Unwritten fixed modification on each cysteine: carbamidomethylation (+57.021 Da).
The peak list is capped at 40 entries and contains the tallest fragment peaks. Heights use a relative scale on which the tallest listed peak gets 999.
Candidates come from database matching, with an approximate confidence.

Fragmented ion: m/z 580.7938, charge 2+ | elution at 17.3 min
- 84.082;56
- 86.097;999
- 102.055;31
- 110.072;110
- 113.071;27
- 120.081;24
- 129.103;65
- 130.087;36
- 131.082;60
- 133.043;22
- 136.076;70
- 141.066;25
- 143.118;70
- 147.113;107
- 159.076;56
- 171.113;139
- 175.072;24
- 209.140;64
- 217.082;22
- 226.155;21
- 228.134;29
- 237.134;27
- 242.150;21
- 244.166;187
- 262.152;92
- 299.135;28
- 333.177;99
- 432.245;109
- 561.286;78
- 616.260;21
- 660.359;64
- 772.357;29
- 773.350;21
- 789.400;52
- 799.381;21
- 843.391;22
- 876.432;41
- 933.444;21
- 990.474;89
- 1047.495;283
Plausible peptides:
1. IGGGSEVEVGEK (99%)
PTMs: none; Chemical formula: C48H81N13O20; Share of listed intensity explained: 71%; Bond coverage: 10 of 11; Neutral mass: 1159.573 Da; Order not shown by the fragments: G10-E11
Peak annotations:
| m/z | ion |
|---|---|
| 86.097 | immonium L/I |
| 1047.495 | y11 |
| 171.113 | b2 |
| 432.245 | y4 |
| 147.113 | y1 |
| 333.177 | y3 |
| 990.474 | y10 |
| 561.286 | y5 |
| 143.118 | a2 |
| 129.103 | y1-H2O |
| 660.359 | y6 |
| 84.082 | immonium K-NH3 |
| 789.400 | y7 |
| 876.432 | y8 |
| 130.087 | y1-NH3 |
| 102.055 | immonium E |
| 228.134 | b3 |
| 217.082 | int. SE |
| 933.444 | y9 |

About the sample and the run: Proteins were subjected to digestion with trypsin. Which fragmentation method? HCD.